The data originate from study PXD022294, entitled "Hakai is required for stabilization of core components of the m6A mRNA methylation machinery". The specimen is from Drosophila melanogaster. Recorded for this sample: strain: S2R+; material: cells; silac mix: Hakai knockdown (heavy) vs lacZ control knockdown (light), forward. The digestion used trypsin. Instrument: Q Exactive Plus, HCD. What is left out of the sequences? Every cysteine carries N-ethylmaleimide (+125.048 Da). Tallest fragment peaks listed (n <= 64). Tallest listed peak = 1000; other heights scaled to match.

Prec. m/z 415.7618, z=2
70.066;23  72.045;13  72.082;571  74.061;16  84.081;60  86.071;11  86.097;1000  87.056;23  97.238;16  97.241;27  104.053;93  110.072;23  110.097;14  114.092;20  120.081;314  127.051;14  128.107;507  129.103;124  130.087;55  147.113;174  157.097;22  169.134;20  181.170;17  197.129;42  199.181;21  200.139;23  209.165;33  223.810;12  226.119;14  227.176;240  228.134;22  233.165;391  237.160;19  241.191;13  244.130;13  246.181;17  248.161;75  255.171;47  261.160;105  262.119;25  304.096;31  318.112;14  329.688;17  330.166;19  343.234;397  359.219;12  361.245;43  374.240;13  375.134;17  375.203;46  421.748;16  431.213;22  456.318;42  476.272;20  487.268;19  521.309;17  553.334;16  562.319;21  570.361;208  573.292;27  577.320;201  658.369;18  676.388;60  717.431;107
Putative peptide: LFNIPVK, probability 0.99
Chemical formula: C41H67N9O9 | Theoretical neutral mass: 829.5062 Da | Intensity explained: 67% | Bond coverage: 6 of 6 | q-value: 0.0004 | Protein match: Nicotinate phosphoribosyltransferase (Naprt, Q9VQX4) | Residues: 214-220 | Organism: Drosophila melanogaster | Residues the ladder does not order: none
Annotation: 86.097 -> immonium L/I; 72.082 -> immonium V; 343.234 -> y3; 233.165 -> a2; 120.081 -> immonium F; 570.361 -> y5; 147.113 -> y1; 129.103 -> y1-H2O; 717.431 -> y6; 261.160 -> b2; 84.081 -> immonium K-NH3; 130.087 -> y1-NH3; 375.203 -> b3; 456.318 -> y4; 197.129 -> internal-PV; 262.119 -> internal-FN; 70.066 -> immonium P; 200.139 -> internal-NI-CO; 87.056 -> immonium N; 228.134 -> internal-NI; 169.134 -> internal-PV-CO; 246.181 -> y2; 553.334 -> y5-NH3; 359.219 -> y6++